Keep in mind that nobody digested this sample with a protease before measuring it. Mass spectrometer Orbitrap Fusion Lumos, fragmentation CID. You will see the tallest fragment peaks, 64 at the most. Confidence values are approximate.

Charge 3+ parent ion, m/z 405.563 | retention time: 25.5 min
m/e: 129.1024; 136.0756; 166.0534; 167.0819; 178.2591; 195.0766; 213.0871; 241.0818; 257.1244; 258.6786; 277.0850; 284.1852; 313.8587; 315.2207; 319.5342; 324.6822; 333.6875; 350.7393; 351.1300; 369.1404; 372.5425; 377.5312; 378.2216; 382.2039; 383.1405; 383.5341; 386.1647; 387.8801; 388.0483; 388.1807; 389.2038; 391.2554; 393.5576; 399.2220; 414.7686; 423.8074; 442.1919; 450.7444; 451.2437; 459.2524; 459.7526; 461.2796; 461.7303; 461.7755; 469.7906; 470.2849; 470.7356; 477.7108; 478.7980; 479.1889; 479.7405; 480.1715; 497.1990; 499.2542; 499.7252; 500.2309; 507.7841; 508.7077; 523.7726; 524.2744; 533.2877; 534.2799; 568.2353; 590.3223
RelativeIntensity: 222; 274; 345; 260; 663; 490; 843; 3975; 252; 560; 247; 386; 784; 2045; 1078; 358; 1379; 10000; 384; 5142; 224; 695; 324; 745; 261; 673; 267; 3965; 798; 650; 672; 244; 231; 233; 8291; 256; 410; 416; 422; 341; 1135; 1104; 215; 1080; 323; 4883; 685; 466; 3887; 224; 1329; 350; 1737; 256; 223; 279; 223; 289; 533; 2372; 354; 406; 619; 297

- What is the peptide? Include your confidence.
  EEQQALQKKL
Est. probability: 99%
Close rivals: -

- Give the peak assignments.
  y(6)++ (350.7393); y(7)++ (414.7686); b(3)-H2O+ (369.1404); y(8)-NH3++ (470.2849); b(2)-H2O+ (241.0818); y(8)++ (478.7980); y(5)++ (315.2207); b(4)-H2O+ (497.1990); y(8)+++ (319.5342); b(5)-H2O+ (568.2353); y(4)++ (258.6786); b(9)-H2O++ (533.2877); int EQQ (386.1647); int QQ (257.1244)